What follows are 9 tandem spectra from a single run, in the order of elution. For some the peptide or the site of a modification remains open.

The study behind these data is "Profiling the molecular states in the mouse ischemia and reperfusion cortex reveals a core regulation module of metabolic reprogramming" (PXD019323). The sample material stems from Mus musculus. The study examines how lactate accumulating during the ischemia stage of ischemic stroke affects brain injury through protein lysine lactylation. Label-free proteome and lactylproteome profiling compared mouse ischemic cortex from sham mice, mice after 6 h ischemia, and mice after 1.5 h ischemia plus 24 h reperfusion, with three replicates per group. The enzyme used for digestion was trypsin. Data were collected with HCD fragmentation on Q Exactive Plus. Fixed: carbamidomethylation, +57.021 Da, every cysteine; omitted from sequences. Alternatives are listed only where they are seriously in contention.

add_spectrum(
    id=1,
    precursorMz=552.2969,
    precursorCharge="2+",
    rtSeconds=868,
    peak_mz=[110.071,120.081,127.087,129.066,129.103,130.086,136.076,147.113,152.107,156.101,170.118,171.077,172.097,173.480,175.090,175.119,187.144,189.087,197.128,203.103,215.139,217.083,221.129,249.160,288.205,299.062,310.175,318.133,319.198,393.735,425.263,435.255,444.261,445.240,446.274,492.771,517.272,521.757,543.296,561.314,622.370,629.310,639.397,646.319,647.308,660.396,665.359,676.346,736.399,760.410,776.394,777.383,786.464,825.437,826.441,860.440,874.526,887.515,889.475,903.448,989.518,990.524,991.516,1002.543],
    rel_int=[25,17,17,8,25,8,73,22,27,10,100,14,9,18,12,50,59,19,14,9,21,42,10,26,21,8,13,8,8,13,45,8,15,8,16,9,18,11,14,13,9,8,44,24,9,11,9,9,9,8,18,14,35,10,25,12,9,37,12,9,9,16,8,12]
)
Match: TDTFK(hib)HLR (90%)
Calculated monoisotopic mass: 1102.5771 Da
Share of listed intensity explained: 34%
Bond coverage: 7 of 7
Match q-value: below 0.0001
Neutral mass: 1102.579 Da
Fragment assignments:
m/z 110.071: imm H
m/z 120.081: imm F
m/z 175.119: y1
m/z 189.087: a2
m/z 217.083: b2
m/z 288.205: y2
m/z 318.133: b3
m/z 393.735: y5^2
m/z 425.263: y3
m/z 435.255: y6-18^2
m/z 444.261: y6^2
m/z 492.771: y7-18^2
m/z 543.296: parent-18^2
m/z 622.370: y4-17
m/z 639.397: y4
m/z 786.464: y5
m/z 887.515: y6
m/z 1002.543: y7

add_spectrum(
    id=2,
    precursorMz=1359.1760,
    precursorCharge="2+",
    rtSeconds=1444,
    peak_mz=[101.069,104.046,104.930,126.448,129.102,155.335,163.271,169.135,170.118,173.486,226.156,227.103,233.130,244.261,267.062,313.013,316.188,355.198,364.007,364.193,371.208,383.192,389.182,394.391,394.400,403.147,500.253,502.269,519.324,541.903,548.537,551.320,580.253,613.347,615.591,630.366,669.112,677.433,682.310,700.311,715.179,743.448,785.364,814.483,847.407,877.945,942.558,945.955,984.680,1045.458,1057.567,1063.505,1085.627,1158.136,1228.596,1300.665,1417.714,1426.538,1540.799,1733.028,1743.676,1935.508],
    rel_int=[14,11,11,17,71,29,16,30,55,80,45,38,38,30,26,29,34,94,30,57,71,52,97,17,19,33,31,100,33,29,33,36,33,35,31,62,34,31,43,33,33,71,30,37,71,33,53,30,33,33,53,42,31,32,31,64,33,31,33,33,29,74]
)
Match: KPYQLIAQDNEPEKPVADSETK(hib)M (40%)
Neutral mass: 2716.337 Da
Fragment assignments:
m/z 226.156: b2
m/z 355.198: internal PEK
m/z 364.193: y2
m/z 371.208: b3-18
m/z 389.182: internal PYQ
m/z 403.147: internal ADSE
m/z 500.253: b4-17
m/z 502.269: internal PYQL
m/z 551.320: internal PEKPV
m/z 613.347: b5-17
m/z 630.366: b5
m/z 743.448: b6
m/z 814.483: b7
m/z 942.558: b8
m/z 1057.567: b9
m/z 1063.505: y9
m/z 1300.665: b11
m/z 1417.714: y12

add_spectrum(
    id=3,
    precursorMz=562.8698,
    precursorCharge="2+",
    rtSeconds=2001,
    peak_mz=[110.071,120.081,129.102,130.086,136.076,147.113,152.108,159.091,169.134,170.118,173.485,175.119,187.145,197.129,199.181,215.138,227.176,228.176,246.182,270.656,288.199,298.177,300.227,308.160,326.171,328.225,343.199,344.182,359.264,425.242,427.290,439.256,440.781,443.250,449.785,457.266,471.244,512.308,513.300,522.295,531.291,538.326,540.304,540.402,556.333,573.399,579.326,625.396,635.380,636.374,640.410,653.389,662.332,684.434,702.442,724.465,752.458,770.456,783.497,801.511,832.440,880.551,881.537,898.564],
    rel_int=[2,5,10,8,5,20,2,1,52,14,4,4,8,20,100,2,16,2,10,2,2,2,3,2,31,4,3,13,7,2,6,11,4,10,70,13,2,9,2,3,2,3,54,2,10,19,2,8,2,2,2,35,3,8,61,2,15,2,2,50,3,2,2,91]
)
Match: IIPVEK(hib)LVK (90%)
Calculated monoisotopic mass: 1123.7216 Da
Share of listed intensity explained: 88%
Bond coverage: 7 of 8
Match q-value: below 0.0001
Neutral mass: 1123.725 Da
Fragment assignments:
m/z 129.102: y1-18
m/z 130.086: y1-17
m/z 147.113: y1
m/z 169.134: internal PV-28
m/z 197.129: internal PV
m/z 199.181: a2
m/z 227.176: b2
m/z 246.182: y2
m/z 300.227: internal K(hib)L-28
m/z 308.160: internal PVE-18
m/z 326.171: internal PVE
m/z 328.225: internal K(hib)L
m/z 344.182: internal EK(hib)
m/z 359.264: y3
m/z 425.242: internal VEK(hib)-18
m/z 427.290: internal K(hib)LV
m/z 439.256: internal IPVE
m/z 440.781: y7-18^2
m/z 443.250: internal VEK(hib)
m/z 449.785: y7^2
m/z 457.266: internal EK(hib)L
m/z 540.304: internal PVEK(hib)
m/z 556.333: internal VEK(hib)L
m/z 573.399: y4
m/z 653.389: internal PVEK(hib)L
m/z 684.434: y5-18
m/z 702.442: y5
m/z 752.458: internal PVEK(hib)LV
m/z 783.497: y6-18
m/z 801.511: y6
m/z 880.551: y7-18
m/z 881.537: y7-17
m/z 898.564: y7

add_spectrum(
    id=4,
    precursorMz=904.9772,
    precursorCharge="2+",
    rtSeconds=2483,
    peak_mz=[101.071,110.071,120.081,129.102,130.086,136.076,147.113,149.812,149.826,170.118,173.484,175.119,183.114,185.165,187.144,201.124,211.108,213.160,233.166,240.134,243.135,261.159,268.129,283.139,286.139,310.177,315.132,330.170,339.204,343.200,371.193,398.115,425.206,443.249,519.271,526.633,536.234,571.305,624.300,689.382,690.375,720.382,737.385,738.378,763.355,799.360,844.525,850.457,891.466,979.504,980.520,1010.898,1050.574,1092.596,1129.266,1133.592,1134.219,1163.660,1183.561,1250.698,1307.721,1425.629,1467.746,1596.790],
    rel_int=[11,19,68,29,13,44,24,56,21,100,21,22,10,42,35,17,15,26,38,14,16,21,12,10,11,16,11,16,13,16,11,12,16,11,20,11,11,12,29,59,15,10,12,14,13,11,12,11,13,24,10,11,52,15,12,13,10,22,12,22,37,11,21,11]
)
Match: LVECGSLFK(hib)GICALR (90%)
Calculated monoisotopic mass: 1807.9325 Da
Share of listed intensity explained: 30%
Bond coverage: 9 of 14
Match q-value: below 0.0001
Neutral mass: 1807.940 Da
Fragment assignments:
m/z 120.081: imm F
m/z 175.119: y1
m/z 185.165: a2
m/z 213.160: b2
m/z 519.271: y4
m/z 689.382: y6
m/z 1050.574: y8
m/z 1163.660: y9
m/z 1250.698: y10
m/z 1307.721: y11
m/z 1467.746: y12
m/z 1596.790: y13

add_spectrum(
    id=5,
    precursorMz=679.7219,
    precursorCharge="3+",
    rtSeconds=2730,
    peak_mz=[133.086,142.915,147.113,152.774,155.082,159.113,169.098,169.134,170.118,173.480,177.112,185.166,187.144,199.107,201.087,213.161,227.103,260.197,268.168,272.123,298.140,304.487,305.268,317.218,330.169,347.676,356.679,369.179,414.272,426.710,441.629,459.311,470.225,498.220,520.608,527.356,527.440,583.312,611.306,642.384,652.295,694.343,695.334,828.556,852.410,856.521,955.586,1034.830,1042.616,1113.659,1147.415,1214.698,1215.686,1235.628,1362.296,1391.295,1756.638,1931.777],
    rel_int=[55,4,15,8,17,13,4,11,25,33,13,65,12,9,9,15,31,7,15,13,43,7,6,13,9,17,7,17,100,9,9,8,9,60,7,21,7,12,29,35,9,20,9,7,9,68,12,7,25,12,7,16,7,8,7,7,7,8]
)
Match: LVPEAAEITASVK(hib)DLPGLK (90%)
Calculated monoisotopic mass: 2036.1405 Da
Share of listed intensity explained: 57%
Bond coverage: 12 of 18
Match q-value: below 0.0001
Neutral mass: 2036.144 Da
Fragment assignments:
m/z 147.113: y1
m/z 159.113: y3^2
m/z 185.166: a2
m/z 213.161: b2
m/z 260.197: y2
m/z 268.168: internal LPG
m/z 272.123: internal EAA
m/z 298.140: internal PEA
m/z 317.218: y3
m/z 369.179: internal PEAA
m/z 414.272: y4
m/z 498.220: internal PEAAE
m/z 527.356: y5
m/z 611.306: internal PEAAEI
m/z 642.384: y6
m/z 856.521: y7
m/z 955.586: y8
m/z 1042.616: y9
m/z 1113.659: y10
m/z 1214.698: y11

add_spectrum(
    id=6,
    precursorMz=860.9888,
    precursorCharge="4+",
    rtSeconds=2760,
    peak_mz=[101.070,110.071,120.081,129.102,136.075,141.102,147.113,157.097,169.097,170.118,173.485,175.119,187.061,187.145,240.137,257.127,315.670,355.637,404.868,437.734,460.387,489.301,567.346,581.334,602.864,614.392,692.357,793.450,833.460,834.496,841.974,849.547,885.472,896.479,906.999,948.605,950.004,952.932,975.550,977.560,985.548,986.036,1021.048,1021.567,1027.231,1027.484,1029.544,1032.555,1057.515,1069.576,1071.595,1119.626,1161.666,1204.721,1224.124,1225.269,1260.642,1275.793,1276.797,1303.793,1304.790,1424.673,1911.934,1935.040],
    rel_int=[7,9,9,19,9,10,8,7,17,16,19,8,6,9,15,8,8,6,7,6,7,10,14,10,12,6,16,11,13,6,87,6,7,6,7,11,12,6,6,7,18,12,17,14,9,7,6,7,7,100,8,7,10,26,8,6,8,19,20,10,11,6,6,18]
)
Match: GVAGALRPLLQGAVPAASEPPVLDVK(hib)RPFLCR (40%)
Neutral mass: 3439.926 Da
Fragment assignments:
m/z 101.070: imm Q
m/z 120.081: imm F
m/z 129.102: a2
m/z 141.102: internal PA-28
m/z 157.097: b2
m/z 169.097: internal PA
m/z 175.119: y1
m/z 240.137: internal PAA
m/z 257.127: internal QGA
m/z 567.346: b12^2
m/z 581.334: y8^2
m/z 602.864: b13^2
m/z 692.357: y5
m/z 793.450: y12^2
m/z 833.460: y13-17^2
m/z 841.974: y13^2
m/z 948.605: b10
m/z 950.004: y15^2
m/z 985.548: y16^2
m/z 1021.048: y17^2
m/z 1069.576: y18^2
m/z 1161.666: y8
m/z 1204.721: b13
m/z 1275.793: a14
m/z 1276.797: a14 M+1
m/z 1303.793: b14
m/z 1304.790: b14 M+1

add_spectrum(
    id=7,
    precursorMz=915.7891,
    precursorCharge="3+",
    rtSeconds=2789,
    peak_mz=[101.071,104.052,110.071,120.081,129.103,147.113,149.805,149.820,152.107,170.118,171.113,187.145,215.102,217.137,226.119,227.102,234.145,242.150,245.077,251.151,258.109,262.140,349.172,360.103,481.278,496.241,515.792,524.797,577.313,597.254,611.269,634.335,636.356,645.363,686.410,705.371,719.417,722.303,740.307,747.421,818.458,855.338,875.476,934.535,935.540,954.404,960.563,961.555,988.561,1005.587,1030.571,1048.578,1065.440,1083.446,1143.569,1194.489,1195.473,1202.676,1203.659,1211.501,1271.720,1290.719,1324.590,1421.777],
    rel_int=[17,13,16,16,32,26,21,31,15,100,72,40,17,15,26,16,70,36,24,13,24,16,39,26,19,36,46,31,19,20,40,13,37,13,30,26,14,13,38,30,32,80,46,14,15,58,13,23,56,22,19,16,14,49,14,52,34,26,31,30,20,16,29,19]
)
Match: LGAPQTHLGLK(hib)SMIQEVDEDFDSK picked at isotope +1 (90%)
Calculated monoisotopic mass: 2743.3375 Da
Share of listed intensity explained: 64%
Bond coverage: 18 of 23
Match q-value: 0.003
Neutral mass: 2744.345 Da (M+1 peak)
Fragment assignments:
m/z 101.071: imm Q
m/z 104.052: imm M
m/z 110.071: imm H
m/z 120.081: imm F
m/z 129.103: y1-18
m/z 147.113: y1
m/z 171.113: b2
m/z 215.102: internal VD
m/z 226.119: internal PQ
m/z 234.145: y2
m/z 242.150: b3
m/z 245.077: internal DE
m/z 251.151: internal HL
m/z 258.109: internal QE
m/z 349.172: y3
m/z 360.103: internal DED
m/z 496.241: y4
m/z 577.313: internal PQTHL
m/z 597.254: y10-18^2
m/z 611.269: y5
m/z 634.335: internal PQTHLG
m/z 636.356: b12-18^2
m/z 645.363: b12^2
m/z 705.371: b7
m/z 722.303: y6-18
m/z 740.307: y6
m/z 818.458: b8
m/z 855.338: y7
m/z 875.476: b9
m/z 954.404: y8
m/z 960.563: a10
m/z 988.561: b10
m/z 1065.440: y9-18
m/z 1083.446: y9
m/z 1194.489: y10-17
m/z 1211.501: y10
m/z 1271.720: b12-18
m/z 1324.590: y11

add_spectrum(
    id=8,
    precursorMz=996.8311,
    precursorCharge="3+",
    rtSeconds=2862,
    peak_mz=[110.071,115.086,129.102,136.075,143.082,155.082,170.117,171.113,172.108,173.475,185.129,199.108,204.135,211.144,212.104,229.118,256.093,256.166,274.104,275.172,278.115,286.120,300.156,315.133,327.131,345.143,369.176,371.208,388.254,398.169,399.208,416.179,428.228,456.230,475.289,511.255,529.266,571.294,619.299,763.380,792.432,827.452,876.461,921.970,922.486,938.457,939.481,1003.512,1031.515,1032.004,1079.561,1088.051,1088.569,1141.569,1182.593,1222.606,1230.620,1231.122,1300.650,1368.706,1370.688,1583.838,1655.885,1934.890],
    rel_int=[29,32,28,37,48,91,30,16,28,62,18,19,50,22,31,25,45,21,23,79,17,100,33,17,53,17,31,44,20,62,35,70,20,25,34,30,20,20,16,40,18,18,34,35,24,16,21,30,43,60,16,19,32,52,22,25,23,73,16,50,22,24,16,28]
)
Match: AALDGTPGMIGYGMAK(hib)GAVHQLCQSLAGK (90%)
Calculated monoisotopic mass: 2987.4667 Da
Share of listed intensity explained: 43%
Bond coverage: 14 of 28
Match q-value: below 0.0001
Neutral mass: 2987.471 Da
Fragment assignments:
m/z 110.071: imm H
m/z 115.086: a2
m/z 129.102: y1-18
m/z 136.075: imm Y
m/z 143.082: b2
m/z 204.135: y2
m/z 256.093: internal DGT-18
m/z 256.166: b3
m/z 274.104: internal DGT
m/z 275.172: y3
m/z 278.115: internal GYG
m/z 300.156: internal ALD
m/z 388.254: y4
m/z 399.208: internal PGMI
m/z 456.230: internal PGMIG
m/z 475.289: y5
m/z 511.255: b6-18
m/z 529.266: b6
m/z 571.294: y10^2
m/z 763.380: y7
m/z 827.452: y15^2
m/z 876.461: y8
m/z 1031.515: y19^2
m/z 1088.051: y20^2
m/z 1141.569: y10
m/z 1230.620: y23^2
m/z 1300.650: y25-18^2
m/z 1368.706: y13

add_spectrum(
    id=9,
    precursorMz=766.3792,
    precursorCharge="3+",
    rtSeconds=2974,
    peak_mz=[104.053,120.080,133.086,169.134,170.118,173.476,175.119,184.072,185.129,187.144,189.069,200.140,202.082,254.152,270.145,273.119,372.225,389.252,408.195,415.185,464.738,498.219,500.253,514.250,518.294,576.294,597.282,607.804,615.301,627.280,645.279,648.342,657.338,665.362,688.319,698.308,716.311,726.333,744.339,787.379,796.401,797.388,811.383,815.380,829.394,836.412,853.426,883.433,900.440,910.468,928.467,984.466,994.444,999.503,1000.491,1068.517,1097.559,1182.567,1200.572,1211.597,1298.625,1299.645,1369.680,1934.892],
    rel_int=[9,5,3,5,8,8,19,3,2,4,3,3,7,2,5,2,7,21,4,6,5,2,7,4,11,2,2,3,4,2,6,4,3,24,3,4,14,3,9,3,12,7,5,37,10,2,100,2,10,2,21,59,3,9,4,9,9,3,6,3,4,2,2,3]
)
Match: VPSTETEALASNLMGMFEK(hib)R (90%)
Calculated monoisotopic mass: 2296.1079 Da
Share of listed intensity explained: 76%
Bond coverage: 15 of 19
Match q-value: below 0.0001
Neutral mass: 2296.116 Da
Fragment assignments:
m/z 104.053: imm M
m/z 120.080: imm F
m/z 169.134: a2
m/z 175.119: y1
m/z 184.072: internal SN-18
m/z 185.129: internal AL
m/z 189.069: internal MG
m/z 202.082: internal SN
m/z 273.119: internal ASN
m/z 372.225: y2-17
m/z 389.252: y2
m/z 415.185: internal PSTE
m/z 514.250: b5
m/z 518.294: y3
m/z 597.282: b6-18
m/z 615.301: b6
m/z 648.342: y4-17
m/z 665.362: y4
m/z 726.333: b7-18
m/z 744.339: b7
m/z 796.401: y5
m/z 815.380: b8
m/z 836.412: y6-17
m/z 853.426: y6
m/z 883.433: y15-18^2
m/z 910.468: b9-18
m/z 928.467: b9
m/z 984.466: y7
m/z 999.503: b10
m/z 1068.517: b11-18
m/z 1097.559: y8
m/z 1182.567: b12-18
m/z 1200.572: b12
m/z 1211.597: y9
m/z 1298.625: y10
m/z 1369.680: y11